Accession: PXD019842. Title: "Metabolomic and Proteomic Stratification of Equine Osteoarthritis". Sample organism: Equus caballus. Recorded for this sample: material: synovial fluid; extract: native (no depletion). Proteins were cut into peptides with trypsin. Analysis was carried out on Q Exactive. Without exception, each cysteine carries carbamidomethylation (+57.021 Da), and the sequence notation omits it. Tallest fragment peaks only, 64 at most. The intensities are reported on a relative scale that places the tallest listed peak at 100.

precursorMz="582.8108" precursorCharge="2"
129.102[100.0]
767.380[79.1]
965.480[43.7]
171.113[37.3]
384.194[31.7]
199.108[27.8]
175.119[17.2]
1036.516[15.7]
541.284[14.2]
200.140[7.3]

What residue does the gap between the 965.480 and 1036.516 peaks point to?
Gap: 71.036 | Match: alanine (A) | Residue mass: 71.037

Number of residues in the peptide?
10 residues.

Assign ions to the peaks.
  175.119 y1+ +R
  541.284 y4+ +QTH
  767.380 y6+ +PE
  384.194 y6++
  965.480 y8+ +PT
  1036.516 y9+ +A
  200.140 b2+ +KA
  171.113 int. PT-CO
  199.108 int. PT

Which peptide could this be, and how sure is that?
KAPTPEQTHR, 99%

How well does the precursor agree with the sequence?
m/z (calc) = 582.8096; error = +2.0 ppm.

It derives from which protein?
Serpin family F member 2 (SERPINF2, A0A9L0TER8), residues 136 to 145.

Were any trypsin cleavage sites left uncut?
The sequence shows 1: after K1.